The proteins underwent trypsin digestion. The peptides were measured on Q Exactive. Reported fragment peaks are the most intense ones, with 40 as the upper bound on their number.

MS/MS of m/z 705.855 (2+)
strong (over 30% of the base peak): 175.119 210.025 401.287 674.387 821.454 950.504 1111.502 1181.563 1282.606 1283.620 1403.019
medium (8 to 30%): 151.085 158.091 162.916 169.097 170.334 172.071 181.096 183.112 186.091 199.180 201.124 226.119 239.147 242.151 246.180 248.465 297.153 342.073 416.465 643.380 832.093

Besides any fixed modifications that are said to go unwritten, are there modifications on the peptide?
Yes; carbamidomethylation on C4.

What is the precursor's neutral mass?
M = (m/z − 1.00728) × 2 = 1409.695 Da.

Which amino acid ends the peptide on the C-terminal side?
Arginine, i.e. R.

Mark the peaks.
175.119 is y1 +R | 401.287 is y3 +IL | 674.387 is y6 +TGD | 821.454 is y7 +F | 950.504 is y8 +E | 1181.563 is y10 +AC(+57.02) | 1282.606 is y11 +T | 158.091 is y1-NH3 | 1283.620 is y11 13C

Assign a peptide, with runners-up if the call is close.
1. KTAC(+57.02)EFTGDILR - 0.99

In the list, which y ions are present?
y1, y3, y6, y7, y8, y10 and y11.

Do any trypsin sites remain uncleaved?
Total missed: 1 (after K1).

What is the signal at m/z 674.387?
Peak at m/z 674.387, assigned y6: the last 6 residues (TGDILR), charge 1+.